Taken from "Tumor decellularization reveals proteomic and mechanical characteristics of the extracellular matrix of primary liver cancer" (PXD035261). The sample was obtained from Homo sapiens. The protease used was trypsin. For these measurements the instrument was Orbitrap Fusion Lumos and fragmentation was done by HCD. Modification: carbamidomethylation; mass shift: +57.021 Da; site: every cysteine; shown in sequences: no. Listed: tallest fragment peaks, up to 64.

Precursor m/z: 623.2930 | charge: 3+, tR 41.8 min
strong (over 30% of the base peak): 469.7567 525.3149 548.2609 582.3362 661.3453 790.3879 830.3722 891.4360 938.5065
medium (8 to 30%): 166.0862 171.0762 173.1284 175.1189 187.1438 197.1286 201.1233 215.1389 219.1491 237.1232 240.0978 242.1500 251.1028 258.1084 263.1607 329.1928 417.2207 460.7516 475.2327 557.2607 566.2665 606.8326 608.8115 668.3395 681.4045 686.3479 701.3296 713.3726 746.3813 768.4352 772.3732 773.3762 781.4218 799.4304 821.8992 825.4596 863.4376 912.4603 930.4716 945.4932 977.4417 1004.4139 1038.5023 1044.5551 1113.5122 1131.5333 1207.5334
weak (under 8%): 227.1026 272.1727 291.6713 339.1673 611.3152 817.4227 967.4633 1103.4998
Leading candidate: KCVSPEEFTEIMNQR (prob. 0.99)
Modifications: only the fixed ones; Elemental formula: C78H126N22O27S2; Share of listed intensity explained: 31%; From protein: Hydroxymethylglutaryl-CoA synthase, mitochondrial (HMGCS2, P54868); Position in protein: 453-467; Measured neutral mass: 1866.857 Da; Stretches of unproven order: K1-S4, P5-E6, N13-Q14
Marked peaks: 175.1189 y1; 417.2207 y3; 548.2609 y4; 661.3453 y5; 790.3879 y6; 891.4360 y7; 1038.5023 y8; 475.2327 b4; 701.3296 b6; 830.3722 b7; 977.4417 b8; 1207.5334 b10; 772.3732 y6-18